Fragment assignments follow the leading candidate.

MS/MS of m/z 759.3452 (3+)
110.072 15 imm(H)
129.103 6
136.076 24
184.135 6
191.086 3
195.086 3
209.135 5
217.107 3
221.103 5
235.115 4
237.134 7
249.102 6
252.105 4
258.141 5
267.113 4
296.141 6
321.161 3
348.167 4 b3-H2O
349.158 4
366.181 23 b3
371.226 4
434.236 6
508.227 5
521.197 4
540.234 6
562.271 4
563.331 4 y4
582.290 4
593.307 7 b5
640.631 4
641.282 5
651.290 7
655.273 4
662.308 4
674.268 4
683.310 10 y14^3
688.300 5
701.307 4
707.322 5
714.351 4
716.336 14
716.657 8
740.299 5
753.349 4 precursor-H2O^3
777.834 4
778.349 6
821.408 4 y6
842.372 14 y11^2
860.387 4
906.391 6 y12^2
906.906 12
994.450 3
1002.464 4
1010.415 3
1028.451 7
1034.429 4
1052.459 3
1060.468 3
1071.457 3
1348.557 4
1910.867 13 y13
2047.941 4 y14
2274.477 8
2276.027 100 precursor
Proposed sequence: VEHVQPSRC(gsh)NEEFLQR
Posterior probability: 0.35
Other contenders: other (confidence 0.65)

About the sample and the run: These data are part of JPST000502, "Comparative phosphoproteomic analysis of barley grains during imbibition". Embryos from imbibed half-grains were extracted in 8 M urea, digested with Lys-C and trypsin, and SDB-XC desalted. Phosphopeptides were enriched by HAMMOC titania tips and analysed by LC-MS/MS on a TripleTOF 5600. Recorded for this sample: organism: Hordeum vulgare; strain: Golden Promise; material: embryo; extract: phosphopeptide enrichment (HAMMOC, titania). Peptides were generated by digestion with trypsin. MS/MS acquired on TripleTOF 5600.